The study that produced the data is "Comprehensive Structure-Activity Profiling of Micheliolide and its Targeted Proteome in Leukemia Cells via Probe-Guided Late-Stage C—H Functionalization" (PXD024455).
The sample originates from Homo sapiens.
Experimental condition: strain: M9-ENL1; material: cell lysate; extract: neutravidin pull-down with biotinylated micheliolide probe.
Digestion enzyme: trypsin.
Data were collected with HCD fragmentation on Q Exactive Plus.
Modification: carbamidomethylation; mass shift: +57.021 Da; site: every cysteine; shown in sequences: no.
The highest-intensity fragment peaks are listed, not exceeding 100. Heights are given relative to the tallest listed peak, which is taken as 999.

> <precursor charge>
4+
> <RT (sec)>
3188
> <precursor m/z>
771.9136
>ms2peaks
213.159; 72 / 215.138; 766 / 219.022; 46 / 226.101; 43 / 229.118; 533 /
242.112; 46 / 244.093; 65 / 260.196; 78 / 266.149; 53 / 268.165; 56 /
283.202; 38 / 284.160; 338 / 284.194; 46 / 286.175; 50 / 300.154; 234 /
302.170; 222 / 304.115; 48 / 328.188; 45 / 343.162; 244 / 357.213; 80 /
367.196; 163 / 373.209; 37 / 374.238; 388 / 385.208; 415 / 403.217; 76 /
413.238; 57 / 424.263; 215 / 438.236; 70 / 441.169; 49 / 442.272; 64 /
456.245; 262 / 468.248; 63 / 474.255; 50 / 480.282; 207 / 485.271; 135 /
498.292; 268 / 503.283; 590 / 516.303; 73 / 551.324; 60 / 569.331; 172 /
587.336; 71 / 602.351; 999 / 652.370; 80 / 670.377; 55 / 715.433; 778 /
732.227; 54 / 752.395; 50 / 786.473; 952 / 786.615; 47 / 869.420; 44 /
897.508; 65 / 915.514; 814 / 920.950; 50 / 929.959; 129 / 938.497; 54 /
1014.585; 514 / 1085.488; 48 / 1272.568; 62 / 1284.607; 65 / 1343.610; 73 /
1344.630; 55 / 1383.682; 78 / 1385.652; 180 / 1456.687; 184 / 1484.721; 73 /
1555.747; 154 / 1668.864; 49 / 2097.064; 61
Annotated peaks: 213.159 is int(LV), 215.138 is b2, 229.118 is int(DL), 244.093 is int(EN), 260.196 is y2, 268.165 is int(TIA-H2O), 284.160 is b3-H2O, 286.175 is int(TIA), 300.154 is int(VEA), 302.170 is b3, 304.115 is int(STD), 328.188 is int(DLV), 343.162 is int(VEN), 357.213 is y3-NH3, 373.209 is int(STIA), 374.238 is y3, 385.208 is b4-H2O, 403.217 is b4, 413.238 is int(VEAI), 441.169 is int(HSTD), 456.245 is int(IVEN), 485.271 is y4-H2O, 498.292 is b5-H2O, 503.283 is y4, 516.303 is b5, 569.331 is b6-H2O, 587.336 is b6, 602.351 is y5, 670.377 is b7-H2O, 715.433 is y6, 786.473 is y7, 897.508 is y8-H2O, 915.514 is y8, 920.950 is b19-H2O^2, 929.959 is b19^2, 1014.585 is y9
Top candidate: TLSTIATSTDAASVVHSTDLVVEAIVENLK
Chance of being right: 0.90
PTMs: none | Molecular formula: C133H226N34O49 | Calculated monoisotopic mass: 3083.6238 Da | Mass error: +0.5 ppm | Backbone bonds with an ion: 14 of 29 | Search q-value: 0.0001 | Taxon: Homo sapiens | Precursor neutral mass: 3083.625 Da